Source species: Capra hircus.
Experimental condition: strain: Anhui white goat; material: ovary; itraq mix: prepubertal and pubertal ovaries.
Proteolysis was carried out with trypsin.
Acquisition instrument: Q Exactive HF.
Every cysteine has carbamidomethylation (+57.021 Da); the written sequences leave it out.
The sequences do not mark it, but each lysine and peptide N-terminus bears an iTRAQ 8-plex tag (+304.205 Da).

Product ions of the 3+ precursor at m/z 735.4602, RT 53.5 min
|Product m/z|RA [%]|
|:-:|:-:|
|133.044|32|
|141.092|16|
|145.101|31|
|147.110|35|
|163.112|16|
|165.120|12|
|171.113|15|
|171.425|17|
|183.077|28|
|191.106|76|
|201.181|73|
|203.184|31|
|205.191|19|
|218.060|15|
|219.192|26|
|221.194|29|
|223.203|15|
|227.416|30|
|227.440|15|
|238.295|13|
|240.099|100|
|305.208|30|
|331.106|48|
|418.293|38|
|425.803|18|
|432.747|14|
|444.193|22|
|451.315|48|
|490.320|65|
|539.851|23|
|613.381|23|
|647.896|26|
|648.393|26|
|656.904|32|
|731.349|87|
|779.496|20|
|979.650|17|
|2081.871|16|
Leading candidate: LKEVFSIAGTVK (99%)
Mods: only the fixed ones
Molecular formula: C81[13C]21H174N23[15N]3O26
Error: -5.5 ppm
Explained intensity: 31%
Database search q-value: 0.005
Residues the ladder does not order: A8-V11
Fragment assignments:
305.208 → tag ion
418.293 → b1
425.803 → b2^2
451.315 → y1
490.320 → b3^2
539.851 → b4^2
613.381 → b5^2
647.896 → b6-18^2
648.393 → b6-17^2
656.904 → b6^2
779.496 → y5
979.650 → b3